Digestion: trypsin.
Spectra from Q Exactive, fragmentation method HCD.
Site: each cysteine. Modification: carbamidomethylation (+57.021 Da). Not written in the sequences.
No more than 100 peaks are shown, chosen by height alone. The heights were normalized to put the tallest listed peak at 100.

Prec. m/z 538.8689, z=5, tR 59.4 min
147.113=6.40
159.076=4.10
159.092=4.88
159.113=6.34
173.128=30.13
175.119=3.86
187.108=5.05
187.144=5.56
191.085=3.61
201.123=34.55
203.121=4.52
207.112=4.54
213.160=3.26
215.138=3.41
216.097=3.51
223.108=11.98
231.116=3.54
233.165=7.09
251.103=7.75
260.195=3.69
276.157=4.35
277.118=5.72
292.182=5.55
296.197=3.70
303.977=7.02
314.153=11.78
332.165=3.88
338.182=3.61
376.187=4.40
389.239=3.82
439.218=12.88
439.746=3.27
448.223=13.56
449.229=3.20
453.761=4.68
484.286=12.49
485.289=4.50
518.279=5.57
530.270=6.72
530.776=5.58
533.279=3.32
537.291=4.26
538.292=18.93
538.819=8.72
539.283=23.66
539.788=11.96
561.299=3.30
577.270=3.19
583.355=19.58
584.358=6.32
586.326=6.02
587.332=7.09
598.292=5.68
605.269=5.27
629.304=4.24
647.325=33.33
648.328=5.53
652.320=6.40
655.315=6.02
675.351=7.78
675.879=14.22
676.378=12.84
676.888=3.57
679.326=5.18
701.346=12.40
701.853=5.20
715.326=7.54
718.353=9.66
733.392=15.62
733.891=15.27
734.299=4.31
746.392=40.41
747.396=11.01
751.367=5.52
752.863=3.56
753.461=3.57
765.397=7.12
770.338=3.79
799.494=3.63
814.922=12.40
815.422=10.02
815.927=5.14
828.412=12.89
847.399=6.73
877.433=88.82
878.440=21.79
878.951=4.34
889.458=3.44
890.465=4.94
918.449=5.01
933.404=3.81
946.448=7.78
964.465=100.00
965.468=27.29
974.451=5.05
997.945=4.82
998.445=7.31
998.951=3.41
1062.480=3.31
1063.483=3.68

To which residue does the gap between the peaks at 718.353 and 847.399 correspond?
The gap equals 129.046 and corresponds to glutamate (E), which has a residue mass of 129.043.

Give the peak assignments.
147.113 [y1] | 233.165 [a2] | 260.195 [y2] | 292.182 [y5(2+)] | 484.286 [y4] | 485.289 [y4+i] | 583.355 [y5] | 584.358 [y5+i] | 675.879 [y13(2+)] | 676.378 [y13(2+)+i] | 701.346 [y20(3+)] | 718.353 [b6] | 733.392 [y14(2+)] | 733.891 [y14(2+)+i] | 753.461 [y7] | 814.922 [y15(2+)] | 815.422 [y15(2+)+i] | 815.927 [y15(2+)+2i] | 847.399 [b7] | 997.945 [b19(2+)] | 998.445 [b19(2+)+i] | 998.951 [b19(2+)+2i] | 1062.480 [b10] | 1063.483 [b10+i]

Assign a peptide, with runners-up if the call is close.
IFRDGEESGAYDGPRTADGIVSHLK
Confidence in the match: 99%
Looks chimeric with: ISMVEELEK (2+, m/z 539.28): 201.123 [b2] | 276.157 [y2] | 332.165 [b3] | 389.239 [y3] | 518.279 [y4] | 647.325 [y5] | 746.392 [y6] | 877.433 [y7] | 964.465 [y8]